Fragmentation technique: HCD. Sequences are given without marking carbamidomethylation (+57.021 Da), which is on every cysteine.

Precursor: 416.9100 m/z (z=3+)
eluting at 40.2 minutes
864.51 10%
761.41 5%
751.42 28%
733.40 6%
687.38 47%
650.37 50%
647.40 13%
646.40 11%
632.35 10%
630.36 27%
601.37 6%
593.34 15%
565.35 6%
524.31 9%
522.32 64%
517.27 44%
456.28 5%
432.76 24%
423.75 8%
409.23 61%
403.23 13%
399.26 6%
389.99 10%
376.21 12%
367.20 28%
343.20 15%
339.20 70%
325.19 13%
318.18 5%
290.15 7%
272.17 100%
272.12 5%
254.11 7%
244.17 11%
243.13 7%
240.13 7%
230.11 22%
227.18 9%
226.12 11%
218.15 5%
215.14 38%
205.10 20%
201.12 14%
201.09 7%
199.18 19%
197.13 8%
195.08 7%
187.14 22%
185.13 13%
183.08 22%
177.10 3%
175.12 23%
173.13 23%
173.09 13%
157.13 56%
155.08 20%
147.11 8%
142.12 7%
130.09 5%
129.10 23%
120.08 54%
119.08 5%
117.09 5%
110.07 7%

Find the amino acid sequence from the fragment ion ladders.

The neutral mass is 1247.708 Da for the 3+ precursor at m/z 416.9100.

y series from the C-terminal end, starting value H2O + H+ (19.018):
y1 175.12: +156.10 = R
y2 272.17: +97.05 = P
y3 409.23: +137.06 = H
y4 522.32: +113.09 = L/I
y5 650.37: +128.05 = Q
y6 751.42: +101.05 = T
y7 864.51: +113.09 = L/I
Last y ion to MH+: 384.21 = an unassigned stretch

b-ion series, N-terminus onward, starting at 1.007 (a proton):
b2 201.09: +200.08 = a gap (could be A + E, in either order)
b3 272.12: +71.03 = A

b 272.12 plus y 864.51 differs from the neutral mass plus two protons by 113.09 = L/I

Combined: {200.08}ALLTQLHPR. These steps give only the mass of each gap. Read L as L or I.

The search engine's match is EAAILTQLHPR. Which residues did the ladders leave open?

200.08 Da is EA, whose residues add up to 200.080.
The whole peptide comes to 1247.699 Da, against 1247.708 measured.

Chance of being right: 90%
Peak identities: 110.07 imm H; 173.09 a2; 175.12 y1; 183.08 b2-H2O; 201.09 b2; 254.11 b3-H2O; 272.12 b3; 272.17 y2; 325.19 LTQ-H2O internal; 343.20 LTQ internal; 367.20 b4-H2O; 376.21 y6++; 399.26 AILT internal; 409.23 y3; 423.75 y7-H2O++; 432.76 y7++; 456.28 ILTQ internal; 522.32 y4; 650.37 y5; 751.42 y6; 864.51 y7